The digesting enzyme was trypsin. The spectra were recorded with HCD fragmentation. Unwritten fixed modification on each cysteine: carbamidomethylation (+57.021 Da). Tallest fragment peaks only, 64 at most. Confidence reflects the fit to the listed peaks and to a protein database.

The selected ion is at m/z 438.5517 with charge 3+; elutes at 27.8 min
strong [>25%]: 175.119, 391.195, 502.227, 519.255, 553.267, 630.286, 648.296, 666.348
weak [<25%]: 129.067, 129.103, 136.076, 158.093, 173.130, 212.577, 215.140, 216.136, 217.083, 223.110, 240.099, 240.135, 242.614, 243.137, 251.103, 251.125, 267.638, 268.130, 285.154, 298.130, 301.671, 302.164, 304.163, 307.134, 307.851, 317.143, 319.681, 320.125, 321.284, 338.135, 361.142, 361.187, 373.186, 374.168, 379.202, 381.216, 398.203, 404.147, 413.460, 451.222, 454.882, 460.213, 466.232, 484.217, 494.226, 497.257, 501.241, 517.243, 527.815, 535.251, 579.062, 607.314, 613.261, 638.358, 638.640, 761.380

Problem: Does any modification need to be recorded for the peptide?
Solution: Negative.

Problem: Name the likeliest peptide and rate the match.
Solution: SKYSSLEQSER (confidence 99%)

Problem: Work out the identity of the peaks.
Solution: 175.12 [y(1)], 304.16 [y(2)], 391.20 [y(3)], 519.26 [y(4)], 648.30 [y(5)], 761.38 [y(6)], 216.14 [b(2)], 379.20 [b(3)], 466.23 [b(4)], 553.27 [b(5)], 666.35 [b(6)], 398.20 [b(7)^2], 158.09 [y(1)-NH3], 373.19 [y(3)-H2O], 374.17 [y(3)-NH3], 501.24 [y(4)-H2O], 502.23 [y(4)-NH3], 251.13 [y(4)-H2O^2], 630.29 [y(5)-H2O], 361.19 [b(3)-H2O], 535.25 [b(5)-H2O], 268.13 [b(5)-H2O^2], 638.36 [a(6)], 215.14 [LE-CO internal], 217.08 [SE internal], 223.11 [YS-CO internal], 243.14 [LE internal], 251.10 [YS internal], 320.13 [YSS-H2O internal], 338.14 [YSS internal], 451.22 [YSSL internal], 136.08 [imm. Y]

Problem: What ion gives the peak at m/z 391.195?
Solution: What appears at m/z 391.195 is y(3), namely the last 3 residues (SER), charge 1+.

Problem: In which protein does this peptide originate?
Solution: Snurportin-1 (SNUPN, O95149), residues 33 to 43.

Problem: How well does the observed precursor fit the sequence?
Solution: The mass error is +5.6 ppm, as the calculated m/z is 438.5492.